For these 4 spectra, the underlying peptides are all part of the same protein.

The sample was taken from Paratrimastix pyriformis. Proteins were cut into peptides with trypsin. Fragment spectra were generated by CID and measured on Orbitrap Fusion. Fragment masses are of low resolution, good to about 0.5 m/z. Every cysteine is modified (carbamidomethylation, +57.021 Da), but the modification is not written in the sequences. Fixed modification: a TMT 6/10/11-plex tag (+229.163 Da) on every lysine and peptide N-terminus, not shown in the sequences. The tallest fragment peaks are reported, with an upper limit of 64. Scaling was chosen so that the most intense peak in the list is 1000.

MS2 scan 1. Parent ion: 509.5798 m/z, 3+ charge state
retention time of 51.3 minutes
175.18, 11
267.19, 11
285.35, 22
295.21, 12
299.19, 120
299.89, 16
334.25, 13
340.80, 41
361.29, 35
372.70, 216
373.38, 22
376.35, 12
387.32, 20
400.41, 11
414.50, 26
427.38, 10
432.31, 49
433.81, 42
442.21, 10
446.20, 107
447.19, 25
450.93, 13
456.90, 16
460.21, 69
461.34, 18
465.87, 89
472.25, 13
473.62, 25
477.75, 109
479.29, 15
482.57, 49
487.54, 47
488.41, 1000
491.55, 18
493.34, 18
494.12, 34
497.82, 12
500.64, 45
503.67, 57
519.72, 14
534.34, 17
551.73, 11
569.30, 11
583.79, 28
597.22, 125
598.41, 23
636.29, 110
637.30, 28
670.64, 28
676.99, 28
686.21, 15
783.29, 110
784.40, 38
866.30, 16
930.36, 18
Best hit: TEHM[Oxidation]FFQGER (prob. 99%)
What each peak is:
* 372.70 = b4++
* 597.22 = b3
* 299.19 = b3++
* 636.29 = y5
* 783.29 = y6
* 446.20 = b5++
* 465.87 = y7++
* 460.21 = b2
* 503.67 = precursor-H2O+++
* 432.31 = a2
* 784.40 = y6 iso1
* 361.29 = y3
* 676.99 = b9++
* 637.30 = y5 iso1
* 583.79 = b7++
* 598.41 = b3 iso1
* 930.36 = y7
* 461.34 = b2 iso1

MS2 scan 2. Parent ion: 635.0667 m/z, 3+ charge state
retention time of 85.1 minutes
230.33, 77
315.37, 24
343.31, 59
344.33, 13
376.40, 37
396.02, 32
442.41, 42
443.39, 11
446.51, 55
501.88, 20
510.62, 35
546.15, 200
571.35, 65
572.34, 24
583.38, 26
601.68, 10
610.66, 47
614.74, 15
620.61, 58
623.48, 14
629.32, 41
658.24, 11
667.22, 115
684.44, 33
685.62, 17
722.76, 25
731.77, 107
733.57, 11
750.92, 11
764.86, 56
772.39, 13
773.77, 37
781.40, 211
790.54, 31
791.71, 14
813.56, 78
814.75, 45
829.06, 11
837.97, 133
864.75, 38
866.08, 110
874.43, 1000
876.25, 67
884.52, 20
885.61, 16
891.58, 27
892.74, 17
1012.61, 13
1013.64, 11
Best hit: LVELEAQTGKK (prob. 99%)
What each peak is:
* 874.43 = y4-NH3
* 781.40 = y10++
* 546.15 = y6++
* 667.22 = y8++
* 731.77 = y9++
* 813.56 = b5
* 571.35 = b3
* 343.31 = b1
* 446.51 = y4++
* 610.66 = y7++
* 814.75 = b5 iso1
* 442.41 = b2
* 629.32 = precursor-H2O+++
* 376.40 = y1
* 510.62 = y5++
* 684.44 = b4
* 396.02 = y3++
* 790.54 = y3
* 891.58 = y4
* 572.34 = b3 iso1
* 315.37 = a1
* 892.74 = y4 iso1
* 685.62 = b4 iso1
* 791.71 = y3 iso1
* 1012.61 = b7
* 443.39 = b2 iso1

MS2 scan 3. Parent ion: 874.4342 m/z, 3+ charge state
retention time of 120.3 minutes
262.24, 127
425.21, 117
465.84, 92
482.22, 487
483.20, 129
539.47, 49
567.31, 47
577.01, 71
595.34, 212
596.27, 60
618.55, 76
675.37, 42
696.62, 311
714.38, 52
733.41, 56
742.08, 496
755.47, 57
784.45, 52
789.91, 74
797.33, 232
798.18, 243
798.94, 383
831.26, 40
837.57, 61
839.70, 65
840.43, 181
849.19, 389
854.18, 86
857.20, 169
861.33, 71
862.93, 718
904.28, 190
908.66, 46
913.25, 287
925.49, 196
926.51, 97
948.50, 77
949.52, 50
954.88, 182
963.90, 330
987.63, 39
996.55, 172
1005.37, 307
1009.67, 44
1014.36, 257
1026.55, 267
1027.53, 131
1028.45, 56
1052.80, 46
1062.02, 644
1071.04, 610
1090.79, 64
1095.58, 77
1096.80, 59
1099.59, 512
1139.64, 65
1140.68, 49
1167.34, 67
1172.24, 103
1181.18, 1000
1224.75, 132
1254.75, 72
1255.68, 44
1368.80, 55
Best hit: HAEFFSFGTNDLTQTTLGYSR (prob. 99%)
What each peak is:
* 1062.02 = b17-H2O++ or b17-NH3++
* 742.08 = b11++
* 482.22 = y4
* 849.19 = b13++
* 963.90 = b15++
* 913.25 = b14++
* 1026.55 = y9
* 1014.36 = b16++
* 798.18 = b12++
* 797.33 = y7
* 595.34 = y5
* 925.49 = y8
* 904.28 = b14-H2O++ or b14-NH3++
* 1027.53 = y9 iso1
* 483.20 = y4 iso1
* 262.24 = y2
* 425.21 = y3
* 926.51 = y8 iso1
* 465.84 = b6-H2O++
* 948.50 = b6
* 1095.58 = b7
* 1254.75 = y11
* 577.01 = b8++
* 861.33 = b5
* 1139.64 = y10
* 837.57 = y15++
* 596.27 = y5 iso1
* 1368.80 = y12
* 714.38 = b4
* 949.52 = b6 iso1
* 1140.68 = y10 iso1
* 567.31 = b3
* 1255.68 = y11 iso1
* 675.37 = b10-H2O++

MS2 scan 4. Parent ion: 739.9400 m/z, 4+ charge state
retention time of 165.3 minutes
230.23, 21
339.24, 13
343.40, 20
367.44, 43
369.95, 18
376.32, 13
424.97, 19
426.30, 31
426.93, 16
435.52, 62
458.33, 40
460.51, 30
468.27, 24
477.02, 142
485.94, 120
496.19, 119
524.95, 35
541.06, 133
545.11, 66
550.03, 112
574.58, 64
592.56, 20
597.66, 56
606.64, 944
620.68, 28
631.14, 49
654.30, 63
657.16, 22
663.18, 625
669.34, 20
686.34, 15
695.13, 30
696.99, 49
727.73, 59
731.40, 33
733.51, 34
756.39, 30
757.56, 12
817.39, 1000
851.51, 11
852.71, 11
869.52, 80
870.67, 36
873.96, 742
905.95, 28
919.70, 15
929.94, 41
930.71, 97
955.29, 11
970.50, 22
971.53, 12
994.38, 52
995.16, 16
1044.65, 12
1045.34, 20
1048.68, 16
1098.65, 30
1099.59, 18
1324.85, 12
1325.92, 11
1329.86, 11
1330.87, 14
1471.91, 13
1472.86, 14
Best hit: IDPNSLTQLLFPQLVEADKK (prob. 99%)
What each peak is:
* 817.39 = y10++
* 606.64 = b9++
* 873.96 = y11++
* 663.18 = b10++ or y13+++
* 477.02 = b7-H2O++
* 541.06 = b8-H2O++
* 485.94 = b7++
* 550.03 = b8++
* 869.52 = b6
* 545.11 = y10+++
* 574.58 = y6++
* 994.38 = y13++
* 696.99 = y14+++
* 631.14 = y7++
* 367.44 = y2++
* 929.94 = y12++
* 458.33 = b2
* 870.67 = b6 iso1
* 524.95 = y5++
* 733.51 = y2
* 695.13 = y8++
* 1098.65 = b8
* 460.51 = y4++
* 756.39 = b5
* 620.68 = y12+++
* 970.50 = b7
* 669.34 = b4
* 1099.59 = b8 iso1
* 1472.86 = b11 iso1
* 1471.91 = b11
* 757.56 = b5 iso1
* 971.53 = b7 iso1
* 1324.85 = b10
* 1325.92 = b10 iso1

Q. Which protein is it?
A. Pyruvate, phosphate dikinase (PPDK, A0SNX6).

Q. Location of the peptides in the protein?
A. LVELEAQTGKK (64-74), IDPNSLTQLLFPQLVEADKK (362-381), TEHMFFQGER (557-566), HAEFFSFGTNDLTQTTLGYSR (755-775).

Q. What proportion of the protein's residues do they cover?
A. Coverage 7% (62/878 residues).